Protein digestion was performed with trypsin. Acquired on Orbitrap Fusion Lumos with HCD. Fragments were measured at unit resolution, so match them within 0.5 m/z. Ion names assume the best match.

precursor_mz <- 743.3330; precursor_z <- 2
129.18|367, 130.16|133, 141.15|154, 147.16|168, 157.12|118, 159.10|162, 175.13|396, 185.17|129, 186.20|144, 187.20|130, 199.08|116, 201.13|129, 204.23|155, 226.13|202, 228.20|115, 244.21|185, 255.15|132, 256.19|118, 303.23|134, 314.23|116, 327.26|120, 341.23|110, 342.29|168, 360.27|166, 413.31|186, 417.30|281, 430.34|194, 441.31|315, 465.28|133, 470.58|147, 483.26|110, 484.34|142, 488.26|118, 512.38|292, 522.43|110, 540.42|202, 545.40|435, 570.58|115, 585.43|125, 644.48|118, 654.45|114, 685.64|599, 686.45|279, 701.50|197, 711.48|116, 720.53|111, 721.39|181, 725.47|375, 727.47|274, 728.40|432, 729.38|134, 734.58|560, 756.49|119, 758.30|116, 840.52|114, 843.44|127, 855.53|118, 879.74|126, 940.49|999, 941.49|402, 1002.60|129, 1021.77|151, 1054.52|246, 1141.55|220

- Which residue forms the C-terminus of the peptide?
  R, that is, arginine.

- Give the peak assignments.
  175.13  y1
728.40  y5
843.44  y6
940.49  y7
1054.52  y8
1141.55  y9
187.20  b2
244.21  b3
758.30  b8
157.12  y1-18
226.13  b3-18
327.26  b4-18
159.10  a2
734.58  prec-18^2+
729.38  y5 M+1
941.49  y7 M+1

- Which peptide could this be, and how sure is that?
  VSGTSNPDFNYER
Probability: 99%

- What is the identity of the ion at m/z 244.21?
  That's b3 at m/z 244.21, in other words the first 3 residues (VSG), charge 1+.

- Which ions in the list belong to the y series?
  y1, y5, y6, y7, y8 and y9.

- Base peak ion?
  That peak, m/z 940.49, is y7: the last 7 residues (PDFNYER), charge 1+.